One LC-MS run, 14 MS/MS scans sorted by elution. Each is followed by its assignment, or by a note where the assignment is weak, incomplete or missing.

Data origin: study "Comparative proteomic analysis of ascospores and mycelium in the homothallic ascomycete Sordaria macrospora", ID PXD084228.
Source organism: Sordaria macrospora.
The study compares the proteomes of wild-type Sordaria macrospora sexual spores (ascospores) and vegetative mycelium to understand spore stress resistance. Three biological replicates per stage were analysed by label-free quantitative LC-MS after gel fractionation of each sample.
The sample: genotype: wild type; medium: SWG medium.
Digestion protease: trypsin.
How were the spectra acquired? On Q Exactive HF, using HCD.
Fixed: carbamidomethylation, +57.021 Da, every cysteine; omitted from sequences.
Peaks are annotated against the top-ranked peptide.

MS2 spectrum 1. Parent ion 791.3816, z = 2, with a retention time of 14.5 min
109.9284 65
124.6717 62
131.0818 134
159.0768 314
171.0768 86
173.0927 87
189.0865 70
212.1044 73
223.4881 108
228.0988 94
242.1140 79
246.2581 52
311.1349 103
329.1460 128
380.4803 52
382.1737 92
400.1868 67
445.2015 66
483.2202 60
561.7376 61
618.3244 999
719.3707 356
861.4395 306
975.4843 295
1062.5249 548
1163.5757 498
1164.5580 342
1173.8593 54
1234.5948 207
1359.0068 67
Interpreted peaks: 618.3244 (y6) | 719.3707 (y7 +T) | 861.4395 (y9 +AA) | 975.4843 (y10 +N) | 1062.5249 (y11 +S) | 1163.5757 (y12 +T) | 1234.5948 (y13 +A) | 159.0768 (b2 +SA) | 228.0988 (b3-H2O) | 329.1460 (b4-H2O) | 400.1868 (b5-H2O) | 131.0818 (a2) | 171.0768 (internal ST-H2O) | 173.0927 (internal TA) | 189.0865 (internal ST)
Best candidate: SASTATSNAATPSASTR selected as M+1 (prob. 0.99)
Cleavages seen: 8 of 16; Protein's organism: Sordaria macrospora

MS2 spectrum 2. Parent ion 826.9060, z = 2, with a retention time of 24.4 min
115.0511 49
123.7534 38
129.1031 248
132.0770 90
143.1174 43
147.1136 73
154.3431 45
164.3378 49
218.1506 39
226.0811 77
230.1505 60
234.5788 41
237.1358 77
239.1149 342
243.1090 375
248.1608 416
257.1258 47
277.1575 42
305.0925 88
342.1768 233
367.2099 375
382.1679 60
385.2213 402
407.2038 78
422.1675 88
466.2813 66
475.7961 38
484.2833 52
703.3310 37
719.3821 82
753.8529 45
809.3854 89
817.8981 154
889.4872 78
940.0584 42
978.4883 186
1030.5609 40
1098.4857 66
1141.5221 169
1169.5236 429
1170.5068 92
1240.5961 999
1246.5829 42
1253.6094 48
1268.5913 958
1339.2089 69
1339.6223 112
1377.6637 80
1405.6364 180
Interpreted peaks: 147.1136 (y1 +K) | 248.1608 (y2 +T) | 385.2213 (y3 +H) | 484.2833 (y4 +V) | 1030.5609 (y10) | 422.1675 (b4) | 1098.4857 (b11) | 1169.5236 (b12 +A) | 1268.5913 (b13 +V) | 1405.6364 (b14 +H) | 703.3310 (b14++) | 753.8529 (b15++ +T) | 129.1031 (y1-H2O) | 230.1505 (y2-H2O) | 367.2099 (y3-H2O) | 466.2813 (y4-H2O) | 143.1174 (a2) | 1141.5221 (a12) | 1240.5961 (a13) | 1377.6637 (a14) | 817.8981 (prec-H2O++) | 237.1358 (internal VH) | 239.1149 (internal HT)
Best candidate: LGNDSNYGLAAAVHTK with a sodium ion in place of a proton (+21.982 Da) (unlocalised) (prob. 0.40) or other (prob. 0.60)

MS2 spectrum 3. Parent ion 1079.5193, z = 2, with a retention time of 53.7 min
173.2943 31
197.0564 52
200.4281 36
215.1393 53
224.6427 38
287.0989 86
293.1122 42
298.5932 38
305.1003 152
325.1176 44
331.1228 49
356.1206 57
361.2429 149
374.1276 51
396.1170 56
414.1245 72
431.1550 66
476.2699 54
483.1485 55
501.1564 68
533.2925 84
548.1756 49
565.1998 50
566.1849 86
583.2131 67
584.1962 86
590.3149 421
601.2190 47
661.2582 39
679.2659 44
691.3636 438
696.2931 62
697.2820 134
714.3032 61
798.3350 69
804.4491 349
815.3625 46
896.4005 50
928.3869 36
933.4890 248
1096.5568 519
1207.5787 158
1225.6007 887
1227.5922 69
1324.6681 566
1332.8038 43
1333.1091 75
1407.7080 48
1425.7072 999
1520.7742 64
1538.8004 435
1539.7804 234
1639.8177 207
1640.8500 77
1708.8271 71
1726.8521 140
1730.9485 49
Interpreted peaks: 361.2429 (y3 +TLK) | 476.2699 (y4 +D) | 533.2925 (y5 +G) | 590.3149 (y6 +G) | 691.3636 (y7 +T) | 804.4491 (y8 +L) | 933.4890 (y9 +E) | 1096.5568 (y10 +Y) | 1225.6007 (y11 +E) | 1324.6681 (y12 +V) | 1425.7072 (y13 +T) | 1538.8004 (y14 +L) | 1639.8177 (y15 +T) | 1726.8521 (y16 +S) | 431.1550 (b5) | 1207.5787 (y11-H2O) | 1407.7080 (y13-H2O) | 1520.7742 (y14-H2O) | 414.1245 (b5-NH3) | 501.1564 (b6-NH3) | 601.2190 (b7-H2O) | 714.3032 (b8-H2O) | 815.3625 (b9-H2O) | 215.1393 (internal TL) | 287.0989 (internal DGN) | 293.1122 (internal EY) | 331.1228 (internal TGGD)
Best candidate: GSDGNSTLTVEYELTGGDTLK selected as M+1 (prob. 0.99)
Cleavages seen: 14 of 20; Protein's organism: Sordaria macrospora

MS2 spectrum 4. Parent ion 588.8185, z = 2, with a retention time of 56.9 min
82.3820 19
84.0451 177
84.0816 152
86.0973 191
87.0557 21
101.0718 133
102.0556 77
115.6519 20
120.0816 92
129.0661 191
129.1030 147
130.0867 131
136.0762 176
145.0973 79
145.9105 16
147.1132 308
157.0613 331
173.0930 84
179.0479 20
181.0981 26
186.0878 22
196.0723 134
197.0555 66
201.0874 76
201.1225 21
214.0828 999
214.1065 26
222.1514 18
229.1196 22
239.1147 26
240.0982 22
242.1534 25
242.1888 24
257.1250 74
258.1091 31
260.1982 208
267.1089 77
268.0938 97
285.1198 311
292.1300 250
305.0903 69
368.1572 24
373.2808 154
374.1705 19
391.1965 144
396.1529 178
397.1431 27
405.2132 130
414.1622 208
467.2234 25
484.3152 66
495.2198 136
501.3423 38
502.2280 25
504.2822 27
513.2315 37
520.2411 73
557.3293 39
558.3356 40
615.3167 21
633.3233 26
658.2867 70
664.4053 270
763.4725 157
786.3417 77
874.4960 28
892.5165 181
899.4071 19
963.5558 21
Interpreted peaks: 147.1132 (y1 +K) | 260.1982 (y2 +L) | 373.2808 (y3 +I) | 501.3423 (y4 +Q) | 664.4053 (y5 +Y) | 763.4725 (y6 +V) | 892.5165 (y7 +E) | 963.5558 (y8 +A) | 157.0613 (b1 +[Formyl]-Q) | 214.0828 (b2 +G) | 285.1198 (b3 +A) | 414.1622 (b4 +E) | 513.2315 (b5 +V) | 129.1030 (y1-H2O) | 130.0867 (y1-NH3) | 242.1888 (y2-H2O) | 484.3152 (y4-NH3) | 196.0723 (b2-H2O) | 197.0555 (b2-NH3) | 267.1089 (b3-H2O) | 268.0938 (b3-NH3) | 396.1529 (b4-H2O) | 495.2198 (b5-H2O) | 658.2867 (b6-H2O) | 786.3417 (b7-H2O) | 129.0661 (a1) | 186.0878 (a2) | 257.1250 (a3) | 173.0930 (internal AE-CO) | 201.0874 (internal AE) | 201.1225 (internal EV-CO) | 229.1196 (internal EV) | 240.0982 (internal GAE-H2O) | 258.1091 (internal GAE) | 292.1300 (internal YQ) | 391.1965 (internal VYQ) | 405.2132 (internal YQI) | 504.2822 (internal VYQI) | 520.2411 (internal EVYQ) | 84.0451 (immonium E-H2O) | 84.0816 (immonium K-NH3) | 86.0973 (immonium L/I) | 101.0718 (immonium Q) | 102.0556 (immonium E) | 136.0762 (immonium Y)
Best candidate: [Formyl]-QGAEVYQILK (prob. 0.75) or other (prob. 0.25)

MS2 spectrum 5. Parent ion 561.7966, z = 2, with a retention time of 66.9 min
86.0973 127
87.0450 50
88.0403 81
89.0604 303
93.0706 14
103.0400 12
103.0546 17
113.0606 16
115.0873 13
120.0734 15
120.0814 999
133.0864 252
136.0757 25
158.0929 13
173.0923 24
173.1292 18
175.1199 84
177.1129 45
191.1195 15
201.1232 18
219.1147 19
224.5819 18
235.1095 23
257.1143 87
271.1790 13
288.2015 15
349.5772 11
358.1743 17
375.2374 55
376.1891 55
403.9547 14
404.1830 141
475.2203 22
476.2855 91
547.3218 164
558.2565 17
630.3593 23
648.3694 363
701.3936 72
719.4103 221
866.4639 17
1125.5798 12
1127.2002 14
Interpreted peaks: 175.1199 (y1 +R) | 288.2015 (y2 +I) | 375.2374 (y3 +S) | 476.2855 (y4 +T) | 547.3218 (y5 +A) | 648.3694 (y6 +T) | 719.4103 (y7 +A) | 257.1143 (b2 +[Formyl]-LD) | 404.1830 (b3 +F) | 475.2203 (b4 +A) | 158.0929 (y1-NH3) | 271.1790 (y2-NH3) | 630.3593 (y6-H2O) | 701.3936 (y7-H2O) | 558.2565 (b5-H2O) | 376.1891 (a3) | 173.0923 (internal AT) | 173.1292 (internal SI-CO) | 191.1195 (internal FA-CO) | 201.1232 (internal SI) | 219.1147 (internal FA) | 86.0973 (immonium L/I) | 88.0403 (immonium D) | 120.0814 (immonium F)
Best candidate: [Formyl]-LDFATATSIR (prob. 0.90)
Cleavages seen: 8 of 9; Protein's organism: Sordaria macrospora

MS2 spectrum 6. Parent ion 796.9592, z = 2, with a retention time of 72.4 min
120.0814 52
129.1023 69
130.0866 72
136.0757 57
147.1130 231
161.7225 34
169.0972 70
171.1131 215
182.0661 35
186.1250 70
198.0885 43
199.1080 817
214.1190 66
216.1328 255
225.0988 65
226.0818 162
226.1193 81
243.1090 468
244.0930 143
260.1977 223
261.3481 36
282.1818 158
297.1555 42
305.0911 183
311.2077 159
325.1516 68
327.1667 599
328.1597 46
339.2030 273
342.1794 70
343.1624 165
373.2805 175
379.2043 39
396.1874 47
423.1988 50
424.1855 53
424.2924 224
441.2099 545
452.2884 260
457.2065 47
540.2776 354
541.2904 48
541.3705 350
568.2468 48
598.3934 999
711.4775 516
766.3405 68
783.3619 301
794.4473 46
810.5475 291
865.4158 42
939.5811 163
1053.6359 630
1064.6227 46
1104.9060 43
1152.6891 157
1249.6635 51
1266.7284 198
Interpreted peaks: 147.1130 (y1 +K) | 260.1977 (y2 +I) | 373.2805 (y3 +L) | 541.3705 (y5 +PA) | 598.3934 (y6 +G) | 711.4775 (y7 +I) | 810.5475 (y8 +V) | 939.5811 (y9 +E) | 1053.6359 (y10 +N) | 1152.6891 (y11 +V) | 1266.7284 (y12 +N) | 199.1080 (b2 +[Formyl]-AV) | 327.1667 (b3 +Q) | 441.2099 (b4 +N) | 540.2776 (b5 +V) | 783.3619 (b7 +NE) | 129.1023 (y1-H2O) | 130.0866 (y1-NH3) | 423.1988 (b4-H2O) | 424.1855 (b4-NH3) | 766.3405 (b7-NH3) | 865.4158 (b8-NH3) | 171.1131 (a2) | 169.0972 (internal PA) | 186.1250 (internal NV-CO) | 214.1190 (internal NV) | 226.0818 (internal NE-H2O) | 226.1193 (internal GPA) | 243.1090 (internal QN) | 244.0930 (internal NE) | 282.1818 (internal PAL) | 325.1516 (internal VNE-H2O) | 328.1597 (internal NVN) | 339.2030 (internal IGPA) | 342.1794 (internal VQN) | 343.1624 (internal VNE) | 457.2065 (internal NVNE)
Best candidate: [Formyl]-AVQNVNEVIGPALIK (prob. 0.85) or other (prob. 0.15)
Cleavages seen: 12 of 14; Protein's organism: Sordaria macrospora

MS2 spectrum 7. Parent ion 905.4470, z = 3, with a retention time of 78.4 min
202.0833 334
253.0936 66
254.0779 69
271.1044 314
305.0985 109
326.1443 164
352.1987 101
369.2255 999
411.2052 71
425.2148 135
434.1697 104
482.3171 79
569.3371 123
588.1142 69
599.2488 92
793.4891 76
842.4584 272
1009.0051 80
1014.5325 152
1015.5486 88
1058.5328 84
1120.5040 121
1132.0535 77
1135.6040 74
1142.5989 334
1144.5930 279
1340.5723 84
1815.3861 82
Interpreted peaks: 369.2255 (y3 +PPR) | 482.3171 (y4 +I) | 569.3371 (y5 +S) | 842.4584 (y7 +LC) | 1014.5325 (y9 +TA) | 1142.5989 (y10 +Q) | 1009.0051 (y17++) | 1058.5328 (y18++ +V) | 1132.0535 (y19++ +F) | 202.0833 (b2 +NS) | 599.2488 (b5 +SYF) | 352.1987 (y3-NH3) | 271.1044 (b3-H2O) | 434.1697 (b4-H2O) | 326.1443 (internal PNN) | 425.2148 (internal PNNV)
Best candidate: NSSYFVEWIPNNVQTALCSIPPR + a sodium ion in place of a proton (+21.982 Da) (site open) (prob. 0.40) or other (prob. 0.60)

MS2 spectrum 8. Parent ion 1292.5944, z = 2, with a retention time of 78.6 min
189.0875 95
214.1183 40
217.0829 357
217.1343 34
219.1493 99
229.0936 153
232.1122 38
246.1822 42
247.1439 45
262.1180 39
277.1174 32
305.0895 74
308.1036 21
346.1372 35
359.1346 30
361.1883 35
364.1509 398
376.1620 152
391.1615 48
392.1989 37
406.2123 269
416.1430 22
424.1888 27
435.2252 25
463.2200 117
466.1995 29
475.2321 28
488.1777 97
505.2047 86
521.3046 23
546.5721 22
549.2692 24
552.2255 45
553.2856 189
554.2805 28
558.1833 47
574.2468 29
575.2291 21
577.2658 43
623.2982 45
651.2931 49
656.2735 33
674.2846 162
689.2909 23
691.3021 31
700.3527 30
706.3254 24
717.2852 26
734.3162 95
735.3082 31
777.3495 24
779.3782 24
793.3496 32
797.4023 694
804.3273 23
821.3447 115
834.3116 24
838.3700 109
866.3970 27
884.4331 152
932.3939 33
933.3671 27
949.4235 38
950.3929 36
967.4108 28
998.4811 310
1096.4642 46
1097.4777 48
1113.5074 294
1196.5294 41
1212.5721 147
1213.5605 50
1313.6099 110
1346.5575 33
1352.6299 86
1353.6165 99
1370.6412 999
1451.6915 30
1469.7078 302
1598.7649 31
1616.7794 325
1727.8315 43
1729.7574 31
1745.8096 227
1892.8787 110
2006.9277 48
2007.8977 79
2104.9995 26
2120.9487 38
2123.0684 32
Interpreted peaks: 246.1822 (y2 +VK) | 406.2123 (y3 +C) | 553.2856 (y4 +F) | 700.3527 (y5 +F) | 797.4023 (y6 +P) | 884.4331 (y7 +S) | 998.4811 (y8 +N) | 1113.5074 (y9 +D) | 1212.5721 (y10 +V) | 1313.6099 (y11 +T) | 1370.6412 (y12 +G) | 1469.7078 (y13 +V) | 1616.7794 (y14 +F) | 1745.8096 (y15 +E) | 1892.8787 (y16 +F) | 2006.9277 (y17 +N) | 2120.9487 (y18 +N) | 217.0829 (b2 +SE) | 364.1509 (b3 +F) | 463.2200 (b4 +V) | 577.2658 (b5 +N) | 691.3021 (b6 +N) | 838.3700 (b7 +F) | 967.4108 (b8 +E) | 1213.5605 (b10 +FV) | 1352.6299 (y12-H2O) | 1451.6915 (y13-H2O) | 1598.7649 (y14-H2O) | 1727.8315 (y15-H2O) | 346.1372 (b3-H2O) | 674.2846 (b6-NH3) | 821.3447 (b7-NH3) | 949.4235 (b8-H2O) | 950.3929 (b8-NH3) | 1096.4642 (b9-H2O) | 1097.4777 (b9-NH3) | 1196.5294 (b10-NH3) | 1353.6165 (b12-H2O) | 189.0875 (a2) | 435.2252 (a4) | 549.2692 (a5) | 214.1183 (internal VN) | 219.1493 (internal FV-CO) | 229.0936 (internal NN) | 247.1439 (internal FV) | 262.1180 (internal NF) | 277.1174 (internal EF) | 361.1883 (internal FVN) | 376.1620 (internal NNF) | 391.1615 (internal NFE) | 392.1989 (internal PFF) | 424.1888 (internal FEF) | 475.2321 (internal FVNN) | 505.2047 (internal NNFE) | 552.2255 (internal PFFC) | 651.2931 (internal PFFCV)
Best candidate: SEFVNNFEFVGTVDNSPFFCVK selected as M+1 (prob. 0.99)
Cleavages seen: 19 of 21; Protein's organism: Sordaria macrospora

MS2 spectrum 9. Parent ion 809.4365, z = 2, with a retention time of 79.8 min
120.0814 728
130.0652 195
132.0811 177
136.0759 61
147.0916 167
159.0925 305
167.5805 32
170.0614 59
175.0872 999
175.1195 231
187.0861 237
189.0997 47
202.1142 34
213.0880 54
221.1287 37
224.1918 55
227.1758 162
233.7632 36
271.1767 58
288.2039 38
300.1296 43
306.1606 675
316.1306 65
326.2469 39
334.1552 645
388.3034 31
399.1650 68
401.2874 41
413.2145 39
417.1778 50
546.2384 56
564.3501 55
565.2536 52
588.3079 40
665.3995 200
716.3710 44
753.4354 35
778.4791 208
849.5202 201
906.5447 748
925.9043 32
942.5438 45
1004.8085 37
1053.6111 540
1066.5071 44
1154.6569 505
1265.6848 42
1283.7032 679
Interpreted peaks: 175.1195 (y1 +R) | 288.2039 (y2 +I) | 401.2874 (y3 +I) | 564.3501 (y4 +Y) | 665.3995 (y5 +T) | 778.4791 (y6 +I) | 849.5202 (y7 +A) | 906.5447 (y8 +G) | 1053.6111 (y9 +F) | 1154.6569 (y10 +T) | 1283.7032 (y11 +E) | 334.1552 (b2 +FW) | 271.1767 (y2-NH3) | 1265.6848 (y11-H2O) | 546.2384 (b4-H2O) | 306.1606 (a2) | 227.1758 (internal II) | 316.1306 (internal WE) | 399.1650 (internal WET-H2O) | 417.1778 (internal WET) | 120.0814 (immonium F) | 136.0759 (immonium Y) | 159.0925 (immonium W)
Best candidate: FWETFGAITYIIR selected as M+1 (prob. 0.99)
Cleavages seen: 11 of 12; Protein's organism: Sordaria macrospora

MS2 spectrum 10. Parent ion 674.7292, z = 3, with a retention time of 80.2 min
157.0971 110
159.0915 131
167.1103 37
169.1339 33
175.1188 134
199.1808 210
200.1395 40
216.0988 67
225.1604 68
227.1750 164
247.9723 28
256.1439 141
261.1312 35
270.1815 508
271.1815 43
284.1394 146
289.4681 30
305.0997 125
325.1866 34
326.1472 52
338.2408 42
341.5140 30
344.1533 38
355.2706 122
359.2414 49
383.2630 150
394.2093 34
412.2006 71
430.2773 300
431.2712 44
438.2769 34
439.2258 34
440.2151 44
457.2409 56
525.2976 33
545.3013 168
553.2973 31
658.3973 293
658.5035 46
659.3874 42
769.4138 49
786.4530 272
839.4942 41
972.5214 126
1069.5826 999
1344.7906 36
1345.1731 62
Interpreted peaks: 175.1188 (y1 +R) | 359.2414 (y3 +AI) | 430.2773 (y4 +A) | 545.3013 (y5 +D) | 658.3973 (y6 +L) | 786.4530 (y7 +Q) | 972.5214 (y8 +W) | 1069.5826 (y9 +P) | 157.0971 (b2 +GV) | 270.1815 (b3 +L) | 383.2630 (b4 +I) | 839.4942 (b9) | 271.1815 (y2-NH3) | 769.4138 (y7-NH3) | 355.2706 (a4) | 199.1808 (internal LI-CO) | 216.0988 (internal TN) | 227.1750 (internal LI) | 256.1439 (internal PW-CO) | 284.1394 (internal PW) | 325.1866 (internal NIP) | 412.2006 (internal PWQ) | 159.0915 (immonium W)
Best candidate: GVLILGATNIPWQLDAAIR selected as M+1 (prob. 0.99)
Cleavages seen: 12 of 18; Protein's organism: Sordaria macrospora

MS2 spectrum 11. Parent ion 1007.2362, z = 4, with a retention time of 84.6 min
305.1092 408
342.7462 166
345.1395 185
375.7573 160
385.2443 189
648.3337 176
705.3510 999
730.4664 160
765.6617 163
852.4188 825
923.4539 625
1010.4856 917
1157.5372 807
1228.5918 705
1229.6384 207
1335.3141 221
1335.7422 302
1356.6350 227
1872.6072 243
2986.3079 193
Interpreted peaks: 648.3337 (y6) | 705.3510 (y7 +G) | 852.4188 (y8 +F) | 923.4539 (y9 +A) | 1010.4856 (y10 +S) | 1228.5918 (y12 +AF)
Best candidate: EDTSGHFHIFVGDLSNEVNDEVLLQAFSAFGSVSEAR selected as M+2 (prob. 0.50) or EDTSGHFHIFVGDLSN[Deamidated]EVNDEVLLQAFSAFGSVSEAR selected as M+1 (prob. 0.05) or EDTSGHFHIFVGDLSNEVN[Deamidated]DEVLLQAFSAFGSVSEAR selected as M+1 (prob. 0.05) or other (prob. 0.40)

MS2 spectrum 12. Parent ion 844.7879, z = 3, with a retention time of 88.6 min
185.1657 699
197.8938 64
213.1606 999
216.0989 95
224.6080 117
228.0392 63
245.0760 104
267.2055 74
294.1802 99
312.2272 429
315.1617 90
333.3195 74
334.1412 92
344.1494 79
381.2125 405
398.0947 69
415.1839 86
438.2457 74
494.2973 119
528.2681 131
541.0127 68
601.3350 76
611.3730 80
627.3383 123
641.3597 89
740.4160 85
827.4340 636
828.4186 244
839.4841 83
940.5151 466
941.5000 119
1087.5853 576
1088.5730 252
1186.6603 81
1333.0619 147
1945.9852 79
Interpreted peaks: 294.1802 (y2 +FK) | 381.2125 (y3 +S) | 494.2973 (y4 +I) | 641.3597 (y5 +F) | 827.4340 (y7 +GE) | 940.5151 (y8 +I) | 1087.5853 (y9 +F) | 1186.6603 (y10 +V) | 213.1606 (b2 +LV) | 312.2272 (b3 +V) | 611.3730 (b6 +LAD) | 740.4160 (b7 +E) | 839.4841 (b8 +V) | 185.1657 (a2) | 216.0989 (internal TN) | 245.0760 (internal DE) | 334.1412 (internal GEF) | 415.1839 (internal ADEV)
Best candidate: LVVLADEVYQTNVFIGEFISFK selected as M+1 (prob. 0.85) or LVVLADEVYQTN[Deamidated]VFIGEFISFK (prob. 0.10)
Cleavages seen: 13 of 21; Protein's organism: Sordaria macrospora

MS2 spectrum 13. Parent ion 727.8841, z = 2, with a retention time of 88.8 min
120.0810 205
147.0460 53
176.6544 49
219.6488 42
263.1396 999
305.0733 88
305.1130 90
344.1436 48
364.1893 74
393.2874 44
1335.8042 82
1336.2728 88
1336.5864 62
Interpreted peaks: none
Best candidate: unidentified

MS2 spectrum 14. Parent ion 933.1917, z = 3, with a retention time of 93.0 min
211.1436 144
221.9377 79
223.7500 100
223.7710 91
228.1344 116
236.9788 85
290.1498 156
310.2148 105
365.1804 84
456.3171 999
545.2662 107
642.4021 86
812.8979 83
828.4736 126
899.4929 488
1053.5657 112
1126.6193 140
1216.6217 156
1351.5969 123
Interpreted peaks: 456.3171 (y4) | 642.4021 (y5 +W) | 1126.6193 (y10) | 211.1436 (b2 +LP) | 899.4929 (b9) | 1053.5657 (b11 +PG) | 1216.6217 (b12 +Y) | 228.1344 (internal IN) | 545.2662 (internal PGYIN)
Best candidate: LPFTVVNGAPGYINLLDALNAWPLVK selected as M+2 (prob. 0.75) or LPFTVVNGAPGYIN[Deamidated]LLDALNAWPLVK selected as M+1 (prob. 0.10)
Protein's organism: Sordaria macrospora